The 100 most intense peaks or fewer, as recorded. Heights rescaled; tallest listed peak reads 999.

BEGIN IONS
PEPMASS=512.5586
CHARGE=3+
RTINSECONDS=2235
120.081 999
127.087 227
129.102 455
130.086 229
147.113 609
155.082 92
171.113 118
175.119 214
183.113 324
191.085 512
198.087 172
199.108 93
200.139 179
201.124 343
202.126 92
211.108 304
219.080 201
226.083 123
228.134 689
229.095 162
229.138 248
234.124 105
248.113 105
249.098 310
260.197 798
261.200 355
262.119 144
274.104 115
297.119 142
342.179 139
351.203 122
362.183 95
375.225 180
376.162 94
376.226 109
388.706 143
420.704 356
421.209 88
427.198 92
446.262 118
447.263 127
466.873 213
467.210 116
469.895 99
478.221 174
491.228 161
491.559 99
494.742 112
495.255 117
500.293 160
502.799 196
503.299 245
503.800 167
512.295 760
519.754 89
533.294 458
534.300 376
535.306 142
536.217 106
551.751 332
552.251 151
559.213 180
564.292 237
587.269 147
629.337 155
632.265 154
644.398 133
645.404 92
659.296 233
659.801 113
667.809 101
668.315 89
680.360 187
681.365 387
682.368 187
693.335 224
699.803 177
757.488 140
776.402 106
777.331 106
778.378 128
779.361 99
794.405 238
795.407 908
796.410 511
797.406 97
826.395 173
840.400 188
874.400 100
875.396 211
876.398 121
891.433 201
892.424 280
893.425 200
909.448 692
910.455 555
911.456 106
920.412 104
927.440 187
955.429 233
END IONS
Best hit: M[Oxidation]AGSAFDFENM[Oxidation]KR - near certain
Modified residues: oxidation on M1 and oxidation on M11; Formula: C64H98N18O22S2; Calculated monoisotopic mass: 1534.6544 Da; Precursor error: -0.3 ppm; Protein match: Rab GDP dissociation inhibitor alpha (GDI1, P21856); Residues: 424-436; Residues whose order the peaks leave open: M1-A2, G3-S4, N10-K12
Labelled peaks: imm. F = 120.081, b2-CH4SO+ = 155.082, y1+ = 175.119, a2+ = 191.085, b2+ = 219.080, y6-CH4SO++ = 388.706, y6++ = 420.704, y6++ isotope = 421.209, y7++ = 478.221, precursor-CH4SO+++ = 491.228, precursor-CH4SO+++ isotope = 491.559, y4-CH4SO+ = 500.293, y8-CH4SO++ = 519.754, y8++ = 551.751, y8++ isotope = 552.251, y4+ = 564.292, y9++ = 587.269, y5-CH4SO+ = 629.337, b7-CH4SO+ = 632.265, y11++ = 659.296, y11++ isotope = 659.801, y5+ = 693.335, y6-CH4SO+ = 776.402, y6+ = 840.400, y7-CH4SO+ = 891.433, y7+ = 955.429
Probable co-eluting peptide: INNFSADIK, 2+, precursor 511.27. Ions: y1+ = 147.113, b2+ = 228.134, y2+ = 260.197, b3+ = 342.179, y3+ = 375.225, y4+ = 446.262, y5+ = 533.294, y6+ = 680.360, y7+ = 794.405

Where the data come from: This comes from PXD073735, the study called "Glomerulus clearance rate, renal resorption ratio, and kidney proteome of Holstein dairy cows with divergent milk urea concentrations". Sample source (organism): Bos taurus. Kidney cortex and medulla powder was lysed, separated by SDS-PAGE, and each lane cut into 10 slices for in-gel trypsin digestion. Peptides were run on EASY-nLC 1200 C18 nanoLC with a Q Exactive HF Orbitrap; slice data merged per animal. The protease used was trypsin. Measurements were performed with Q Exactive HF as the instrument.